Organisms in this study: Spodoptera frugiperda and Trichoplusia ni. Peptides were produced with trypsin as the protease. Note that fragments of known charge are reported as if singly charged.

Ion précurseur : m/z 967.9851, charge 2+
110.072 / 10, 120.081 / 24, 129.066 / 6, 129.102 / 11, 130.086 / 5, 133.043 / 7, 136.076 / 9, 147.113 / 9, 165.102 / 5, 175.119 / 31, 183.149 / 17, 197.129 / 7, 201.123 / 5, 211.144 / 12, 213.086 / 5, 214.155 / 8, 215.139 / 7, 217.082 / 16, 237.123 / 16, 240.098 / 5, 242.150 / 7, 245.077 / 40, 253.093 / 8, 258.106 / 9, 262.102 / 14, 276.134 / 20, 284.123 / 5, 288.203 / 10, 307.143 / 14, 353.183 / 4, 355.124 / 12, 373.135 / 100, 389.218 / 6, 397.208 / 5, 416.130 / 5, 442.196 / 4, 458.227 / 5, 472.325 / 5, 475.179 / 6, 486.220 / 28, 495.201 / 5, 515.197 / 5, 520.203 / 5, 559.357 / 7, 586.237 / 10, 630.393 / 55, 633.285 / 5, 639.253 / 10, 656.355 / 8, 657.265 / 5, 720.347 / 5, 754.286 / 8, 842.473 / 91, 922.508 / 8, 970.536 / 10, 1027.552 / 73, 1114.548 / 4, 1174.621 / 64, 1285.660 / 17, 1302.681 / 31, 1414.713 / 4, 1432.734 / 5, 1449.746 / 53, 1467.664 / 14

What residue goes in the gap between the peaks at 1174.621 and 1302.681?
Subtraction gives 128.060, which matches the residue mass of glutamine (Q) (128.059).

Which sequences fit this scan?
1. DEQIFQFGQPDASALLR [0.99]

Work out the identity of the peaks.
120.081 [imm(F)]; 175.119 [y1]; 213.086 [internal PD]; 214.155 [internal QI-CO]; 217.082 [a2]; 242.150 [internal QI]; 245.077 [b2]; 276.134 [internal FQ]; 284.123 [internal PDA]; 288.203 [y2]; 355.124 [b3-H2O]; 373.135 [b3]; 389.218 [internal QIF]; 442.196 [internal PDASA]; 458.227 [a4]; 472.325 [y4]; 486.220 [b4]; 559.357 [y5]; 630.393 [y6]; 633.285 [b5]; 842.473 [y8]; 970.536 [y9]; 1027.552 [y10]; 1174.621 [y11]; 1285.660 [y12-NH3]; 1302.681 [y12]; 1432.734 [y13-NH3]; 1449.746 [y13]

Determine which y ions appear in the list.
y1, y2, y4, y5, y6, y8, y9, y10, y11, y12 and y13.

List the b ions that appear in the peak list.
b2, b3, b4 and b5.